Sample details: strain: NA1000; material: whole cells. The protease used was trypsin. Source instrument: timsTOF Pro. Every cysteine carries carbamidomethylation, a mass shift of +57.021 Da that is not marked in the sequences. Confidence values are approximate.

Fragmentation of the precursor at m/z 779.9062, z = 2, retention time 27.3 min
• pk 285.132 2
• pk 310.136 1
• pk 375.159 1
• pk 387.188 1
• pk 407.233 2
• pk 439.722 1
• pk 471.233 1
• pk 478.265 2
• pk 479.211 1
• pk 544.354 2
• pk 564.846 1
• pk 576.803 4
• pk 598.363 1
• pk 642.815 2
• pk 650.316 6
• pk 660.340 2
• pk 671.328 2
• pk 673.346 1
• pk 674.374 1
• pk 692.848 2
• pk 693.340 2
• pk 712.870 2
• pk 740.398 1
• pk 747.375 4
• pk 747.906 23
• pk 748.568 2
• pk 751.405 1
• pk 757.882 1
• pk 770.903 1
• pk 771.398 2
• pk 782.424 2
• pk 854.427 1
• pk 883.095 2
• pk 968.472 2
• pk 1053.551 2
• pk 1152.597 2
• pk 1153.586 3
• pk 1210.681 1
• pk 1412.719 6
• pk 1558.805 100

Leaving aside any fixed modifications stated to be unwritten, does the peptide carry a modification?
Yes, the following: oxidation on M11.

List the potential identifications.
1) FHTERPEALAM(ox)LK - 99%

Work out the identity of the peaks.
b2 285.132, y3 407.233, y4 478.265, b10^2 576.803, b11^2 650.316, b5 671.328, p-H2O^2 770.903, p-NH3^2 771.398, b8 968.472, b10 1152.597, y11-CH4SO 1210.681, b12 1412.719

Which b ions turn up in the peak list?
b2, b5, b8, b10, b11 and b12.

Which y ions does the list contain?
y3 and y4.

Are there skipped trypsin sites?
Missed cleavages: none.